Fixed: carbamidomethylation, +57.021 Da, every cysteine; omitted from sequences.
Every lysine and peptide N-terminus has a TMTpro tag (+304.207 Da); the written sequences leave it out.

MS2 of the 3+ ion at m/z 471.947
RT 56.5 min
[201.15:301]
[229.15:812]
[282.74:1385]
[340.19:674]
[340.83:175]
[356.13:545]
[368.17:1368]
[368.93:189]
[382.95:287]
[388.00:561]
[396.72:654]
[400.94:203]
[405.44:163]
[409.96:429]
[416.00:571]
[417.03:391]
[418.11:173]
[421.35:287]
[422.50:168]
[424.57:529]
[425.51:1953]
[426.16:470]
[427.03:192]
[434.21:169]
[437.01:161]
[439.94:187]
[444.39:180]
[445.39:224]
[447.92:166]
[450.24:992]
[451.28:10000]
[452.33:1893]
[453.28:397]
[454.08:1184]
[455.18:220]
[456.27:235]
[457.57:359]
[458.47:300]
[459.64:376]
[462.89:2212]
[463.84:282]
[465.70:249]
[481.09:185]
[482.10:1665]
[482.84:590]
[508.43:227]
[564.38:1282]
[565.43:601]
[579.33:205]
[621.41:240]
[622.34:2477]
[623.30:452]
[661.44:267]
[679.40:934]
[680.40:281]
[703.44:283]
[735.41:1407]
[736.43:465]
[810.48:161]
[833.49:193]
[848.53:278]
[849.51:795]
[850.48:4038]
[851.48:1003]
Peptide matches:
  EGMIDIK (prob. 0.80)
  MEDGLIK (prob. 0.15)
Neutral mass: 1412.819 Da
Peak identities for the first candidate:
- 451.28: y1
- 564.38: y2
- 282.74: y2 2+
- 679.40: y3
- 340.19: y3 2+
- 396.72: y4 2+
- 622.34: b3
- 735.41: b4
- 368.17: b4 2+
- 850.48: b5
- 661.44: y3-H2O
- 452.33: y1 isotope
- 565.43: y2 isotope
- 623.30: b3 isotope
- 680.40: y3 isotope
- 736.43: b4 isotope
- 851.48: b5 isotope

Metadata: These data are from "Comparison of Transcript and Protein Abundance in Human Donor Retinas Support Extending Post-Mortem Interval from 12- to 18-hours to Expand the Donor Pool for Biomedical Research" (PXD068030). The biological source of the sample is Homo sapiens. Experimental condition: material: retina (macular punch inferior to fovea); mixed in multiplex: post-mortem interval 12 h and 18 h, 7 donors; fraction: high pH fraction 26% acetonitrile. Digestion of the proteins employed trypsin. The instrument in this experiment was Orbitrap Eclipse; ions were fragmented by CID. The fragment scans are low resolution (about ±0.5 m/z).